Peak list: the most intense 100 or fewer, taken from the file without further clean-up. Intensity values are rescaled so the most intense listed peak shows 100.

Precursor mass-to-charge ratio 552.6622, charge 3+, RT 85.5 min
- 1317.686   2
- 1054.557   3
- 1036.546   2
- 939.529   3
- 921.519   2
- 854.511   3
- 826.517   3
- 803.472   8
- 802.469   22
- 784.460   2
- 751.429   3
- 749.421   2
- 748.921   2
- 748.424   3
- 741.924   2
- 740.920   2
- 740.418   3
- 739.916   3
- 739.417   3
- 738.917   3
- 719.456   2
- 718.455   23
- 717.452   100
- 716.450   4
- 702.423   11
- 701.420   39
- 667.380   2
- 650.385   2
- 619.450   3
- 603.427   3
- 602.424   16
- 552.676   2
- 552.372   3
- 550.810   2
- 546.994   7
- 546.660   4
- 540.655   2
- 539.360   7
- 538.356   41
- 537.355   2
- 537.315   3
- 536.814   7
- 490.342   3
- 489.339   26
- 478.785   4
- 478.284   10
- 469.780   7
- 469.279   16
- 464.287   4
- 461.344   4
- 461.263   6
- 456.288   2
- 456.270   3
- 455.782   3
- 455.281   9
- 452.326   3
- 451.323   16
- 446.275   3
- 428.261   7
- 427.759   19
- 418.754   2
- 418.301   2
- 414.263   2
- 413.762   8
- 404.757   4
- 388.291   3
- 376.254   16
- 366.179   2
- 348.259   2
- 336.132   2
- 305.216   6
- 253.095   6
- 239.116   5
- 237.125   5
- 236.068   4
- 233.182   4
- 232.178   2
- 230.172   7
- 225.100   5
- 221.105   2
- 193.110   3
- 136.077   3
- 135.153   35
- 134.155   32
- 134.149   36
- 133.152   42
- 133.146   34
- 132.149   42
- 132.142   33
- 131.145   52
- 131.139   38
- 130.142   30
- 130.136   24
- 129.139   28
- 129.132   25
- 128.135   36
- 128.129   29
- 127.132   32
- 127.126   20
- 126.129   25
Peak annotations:
y1 451.323
y2 538.356
y3 701.420
y4 802.469
y5 939.529
y6 1054.557
b1 376.254
b2 489.339
b3 602.424
b4 717.452
b5 854.511
b5^2 427.759
b6^2 478.284
y4-H2O 784.460
y5-H2O 921.519
y5-H2O^2 461.263
y6-H2O 1036.546
b5-H2O^2 418.754
b6-H2O^2 469.279
b7-H2O^2 550.810
a1 348.259
a2 461.344
a5 826.517
precursor-H2O^3 546.660
internal HT-H2O 221.105
internal DH-CO 225.100
internal HT 239.116
internal DH 253.095
internal LDH 366.179
imm Y 136.077
tag ion 305.216
tag reporter 126.129
tag reporter 127.126
tag reporter 127.132
tag reporter 128.129
tag reporter 128.135
tag reporter 129.132
tag reporter 129.139
tag reporter 130.136
tag reporter 130.142
tag reporter 131.139
tag reporter 131.145
tag reporter 132.142
tag reporter 132.149
tag reporter 133.146
tag reporter 133.152
tag reporter 134.149
tag reporter 134.155
tag reporter 135.153
b5^2 iso1 428.261
y1 iso1 452.326
b6-H2O^2 iso1 469.780
b6^2 iso1 478.785
b2 iso1 490.342
y2 iso1 539.360
precursor-H2O^3 iso1 546.994
b3 iso1 603.427
y3 iso1 702.423
b4 iso1 718.455
b4 iso2 719.456
y4 iso1 803.472
Plausible peptides:
1) (tmtpro)-AILDHTYSK(tmtpro) (prob. 0.99)
Mods: a TMTpro tag on the N-terminus and a TMTpro tag on K9
Molecular formula: C63[13C]14H124N14[15N]4O21
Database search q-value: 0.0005
Protein: Actin-like protein 6B (Actl6b, Q99MR0)
Observed mass: 1654.965 Da

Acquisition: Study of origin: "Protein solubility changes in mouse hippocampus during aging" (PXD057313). The specimen is from Mus musculus. Hippocampal tissue fractions run on short gels, in-gel trypsin digestion, TMT18-plex labelling, pooled, basic pH RP fractionation, nano C18 90 min gradient LC-MS/MS on Orbitrap Exploris 480, data-dependent HCD. The sample: run type: fraction series; material: hippocampus; fraction: 9. The enzyme used for digestion was trypsin. Acquired on Orbitrap Exploris 480 with HCD.